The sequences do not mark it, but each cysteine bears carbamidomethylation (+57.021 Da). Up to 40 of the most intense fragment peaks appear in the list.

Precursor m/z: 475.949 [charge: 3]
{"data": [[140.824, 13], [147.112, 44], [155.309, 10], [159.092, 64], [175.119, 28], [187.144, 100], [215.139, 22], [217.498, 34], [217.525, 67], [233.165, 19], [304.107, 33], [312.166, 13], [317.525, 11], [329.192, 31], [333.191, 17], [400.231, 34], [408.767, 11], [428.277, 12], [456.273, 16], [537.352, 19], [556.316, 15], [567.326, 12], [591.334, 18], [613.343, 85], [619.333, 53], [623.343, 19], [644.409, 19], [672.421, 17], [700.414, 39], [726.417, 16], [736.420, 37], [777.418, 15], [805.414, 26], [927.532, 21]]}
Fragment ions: 175.119 (y1 +R) | 329.192 (y3 +PG) | 400.231 (y4 +A) | 556.316 (y6 +GV) | 613.343 (y7 +G) | 726.417 (y8 +L) | 537.352 (b5) | 700.414 (b6 +Y) | 927.532 (b9 +LGG) | 312.166 (y3-NH3) | 672.421 (a6)
Proposed peptide: IRGPIYLGGVAPGR
Est. probability: 0.99
Other possibilities: none
Molecular formula: C65H108N20O16; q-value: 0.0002; Species: Bos taurus; Residues the ladder does not order: I1-I5, P12-G13

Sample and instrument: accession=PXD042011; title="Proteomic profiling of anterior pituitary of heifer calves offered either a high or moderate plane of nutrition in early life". Sample organism: Bos taurus. Sample conditions: material: anterior pituitary; time: 21 weeks of age. The peptides come from proteins digested with trypsin. Fragmentation: HCD; instrument: Q Exactive HF.